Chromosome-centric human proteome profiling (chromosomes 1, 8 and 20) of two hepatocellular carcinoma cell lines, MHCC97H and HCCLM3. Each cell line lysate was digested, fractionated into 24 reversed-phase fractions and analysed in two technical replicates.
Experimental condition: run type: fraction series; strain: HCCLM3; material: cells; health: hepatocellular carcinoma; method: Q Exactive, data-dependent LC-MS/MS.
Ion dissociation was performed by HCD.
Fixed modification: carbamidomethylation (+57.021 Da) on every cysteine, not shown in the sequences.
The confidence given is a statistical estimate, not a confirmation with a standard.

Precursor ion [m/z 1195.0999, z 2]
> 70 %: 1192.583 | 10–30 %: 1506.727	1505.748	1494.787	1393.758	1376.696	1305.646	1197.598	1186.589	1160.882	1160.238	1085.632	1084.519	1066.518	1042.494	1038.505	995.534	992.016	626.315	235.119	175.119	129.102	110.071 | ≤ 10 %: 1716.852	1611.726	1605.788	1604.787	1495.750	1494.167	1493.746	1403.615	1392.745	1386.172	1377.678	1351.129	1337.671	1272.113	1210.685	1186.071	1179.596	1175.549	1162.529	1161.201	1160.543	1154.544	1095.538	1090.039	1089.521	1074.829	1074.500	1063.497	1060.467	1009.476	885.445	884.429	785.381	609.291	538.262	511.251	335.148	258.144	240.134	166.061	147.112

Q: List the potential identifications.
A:
- EKAEAQQVEALPGPSLDQWHR (0.99)

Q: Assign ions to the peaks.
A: y10 at 1192.583 | y4 at 626.315 | y1 at 175.119 | parent-NH3++ at 1186.589 | b11 at 1197.598 | y13 at 1505.748 | b10 at 1084.519 | imm(H) at 110.071 | y11 at 1305.646 | y12 at 1376.696 | y19++ at 1066.518 | y8 at 1038.505 | b2 at 258.144 | y9 at 1095.538 | y4-NH3 at 609.291 | y14 iso1 at 1605.788 | b2-H2O at 240.134 | y14 at 1604.787 | b7 at 785.381 | parent-H2O++ at 1186.071 | y10-NH3 at 1175.549 | b8 at 884.429 | b11-H2O at 1179.596 | b5-H2O at 511.251

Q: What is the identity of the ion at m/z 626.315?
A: At m/z 626.315 the ion is y4, which denotes the last 4 residues (QWHR), charge 1+.

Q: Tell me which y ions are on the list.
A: y1, y4, y8, y9, y10, y11, y12, y13, y14 and y19.

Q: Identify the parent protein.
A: ADP-ribosylation factor-like protein 6-interacting protein 4 (ARL6IP4, Q66PJ3), residues 127 to 147.

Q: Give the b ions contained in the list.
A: b2, b7, b8, b10 and b11.